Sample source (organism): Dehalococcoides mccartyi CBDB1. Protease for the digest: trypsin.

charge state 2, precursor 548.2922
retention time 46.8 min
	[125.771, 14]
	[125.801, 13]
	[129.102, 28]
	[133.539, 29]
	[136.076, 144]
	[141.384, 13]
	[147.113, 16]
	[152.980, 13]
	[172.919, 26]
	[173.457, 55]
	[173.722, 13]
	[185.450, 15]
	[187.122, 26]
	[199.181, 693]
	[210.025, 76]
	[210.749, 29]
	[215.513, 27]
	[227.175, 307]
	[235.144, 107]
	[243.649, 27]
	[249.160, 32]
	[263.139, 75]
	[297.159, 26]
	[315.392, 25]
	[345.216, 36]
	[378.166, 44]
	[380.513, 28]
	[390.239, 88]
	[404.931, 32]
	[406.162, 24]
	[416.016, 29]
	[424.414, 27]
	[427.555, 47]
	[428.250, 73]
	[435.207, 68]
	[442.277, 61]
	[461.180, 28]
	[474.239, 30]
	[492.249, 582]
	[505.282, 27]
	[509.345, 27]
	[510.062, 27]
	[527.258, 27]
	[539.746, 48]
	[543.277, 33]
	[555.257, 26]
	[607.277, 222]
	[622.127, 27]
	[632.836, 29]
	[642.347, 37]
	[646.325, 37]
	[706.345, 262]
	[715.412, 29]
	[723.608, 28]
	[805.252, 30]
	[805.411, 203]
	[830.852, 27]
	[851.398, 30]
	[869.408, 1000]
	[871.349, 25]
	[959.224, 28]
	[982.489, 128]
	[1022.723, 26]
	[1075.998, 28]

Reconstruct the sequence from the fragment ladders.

Precursor m/z = 548.2922, charge = 2+, neutral mass = 1094.570 Da.

y-ion ladder, read starting at the C-terminus, from H2O plus a proton (19.018):
y1 147.113: +128.095 = K
y 492.249: +345.136 = a gap, left open
y 607.277: +115.028 = D
y 706.345: +99.068 = V
y 869.408: +163.063 = Y
y 982.489: +113.081 = L/I
The gap from the last y ion to the whole peptide (MH+) is 113.09, which corresponds to L/I

With a proton (1.007) as the starting point, the b ladder from the N-terminus reads:
b2 227.175: +226.168 = perhaps L/I + L/I
b3 390.239: +163.064 = Y

From these steps alone: LLYVD<345.136>K. I and L are not distinguished.

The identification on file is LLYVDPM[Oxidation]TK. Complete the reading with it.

PM[Oxidation]T accounts for the 345.136 gap (calc. 345.136).
Whole peptide: calculated 1094.568 Da, measured 1094.570.

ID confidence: 99%
Fragment matches: 147.113 [y1 +K], 492.249 [y4 +PM[Oxidation]T], 607.277 [y5 +D], 706.345 [y6 +V], 869.408 [y7 +Y], 435.207 [y7++], 982.489 [y8 +L], 227.175 [b2 +LL], 390.239 [b3 +Y], 129.102 [y1-H2O], 378.166 [y3-NH3], 428.250 [y4-CH4SO], 474.239 [y4-H2O], 543.277 [y5-CH4SO], 642.347 [y6-CH4SO], 805.411 [y7-CH4SO], 851.398 [y7-H2O], 199.181 [a2], 235.144 [int(YV-CO)], 263.139 [int(YV)], 136.076 [imm(Y)]